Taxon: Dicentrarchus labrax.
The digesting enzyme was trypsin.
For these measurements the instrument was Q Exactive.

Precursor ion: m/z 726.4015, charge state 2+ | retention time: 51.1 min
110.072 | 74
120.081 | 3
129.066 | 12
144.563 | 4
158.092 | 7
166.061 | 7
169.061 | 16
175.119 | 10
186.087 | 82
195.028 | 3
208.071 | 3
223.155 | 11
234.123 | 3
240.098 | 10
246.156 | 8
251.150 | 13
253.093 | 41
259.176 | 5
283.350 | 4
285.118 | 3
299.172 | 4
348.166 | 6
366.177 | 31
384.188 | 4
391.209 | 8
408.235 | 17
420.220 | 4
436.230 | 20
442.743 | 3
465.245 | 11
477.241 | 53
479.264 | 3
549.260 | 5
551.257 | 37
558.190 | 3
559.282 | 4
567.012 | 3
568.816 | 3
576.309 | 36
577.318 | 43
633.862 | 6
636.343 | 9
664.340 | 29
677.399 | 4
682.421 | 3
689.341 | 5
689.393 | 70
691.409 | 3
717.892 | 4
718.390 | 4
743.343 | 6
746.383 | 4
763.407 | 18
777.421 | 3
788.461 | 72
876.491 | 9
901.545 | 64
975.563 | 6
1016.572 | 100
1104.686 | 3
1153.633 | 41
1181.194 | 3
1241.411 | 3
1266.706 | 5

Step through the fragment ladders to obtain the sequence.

Precursor m/z 726.4015 at 2+ works out to 1450.788 Da neutral mass.

Stepping through the y ions from the C-terminus, beginning from water plus a proton (19.018):
y1 175.119: +156.101 = R
y ion 420.220: +245.101 = a gap, perhaps M + N
y ion 477.241: +57.021 = G
y ion 576.309: +99.068 = V
y ion 689.393: +113.084 = L/I
y ion 788.461: +99.068 = V
y ion 901.545: +113.084 = L/I
y ion 1016.572: +115.027 = D
y ion 1153.633: +137.061 = H
y ion 1266.706: +113.073 = L/I
Last y -> MH+ (whole peptide): 185.09 = a gap, perhaps A + N, or G + Q

b series (read from the N-terminus; start 1.007, a proton):
b2 186.087: +185.080 = a gap, perhaps A + N, or G + Q
b3 299.172: +113.085 = L/I
b4 436.230: +137.058 = H
b5 551.257: +115.027 = D
b6 664.340: +113.083 = L/I
b7 763.407: +99.067 = V
b8 876.491: +113.084 = L/I
b9 975.563: +99.072 = V

So far the sequence reads <gap 185.080>LHDLVLVG<gap 245.101>R, with masses in place of the unread parts. Any L could be I.

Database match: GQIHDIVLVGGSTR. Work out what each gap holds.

GQ weighs 185.080, for the gap of 185.080.
GST weighs 245.101, for the gap of 245.101.
Whole peptide: calculated 1450.789 Da, measured 1450.788.

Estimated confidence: 99%
Ions assigned: y10 = 1016.572; b2 = 186.087; Imm-H = 110.072; y8 = 788.461; y7 = 689.393; y9 = 901.545; y5 = 477.241; y11++ = 577.318; y11 = 1153.633; int(HD) = 253.093; b5 = 551.257; y6 = 576.309; int(IHD) = 366.177; b6 = 664.340; b4 = 436.230; b7 = 763.407; a4 = 408.235; b2-NH3 = 169.061; int(IH) = 251.150; int(IH-CO) = 223.155; int(HDIV) = 465.245; y1 = 175.119; b8 = 876.491; a6 = 636.343; a2 = 158.092; y12++ = 633.862; b9 = 975.563; y12 = 1266.706; b3 = 299.172; parent-NH3++ isotope = 718.390; y6-NH3 = 559.282; parent-NH3++ = 717.892; b7-NH3 = 746.383; y4 = 420.220; int(IHDI) = 479.264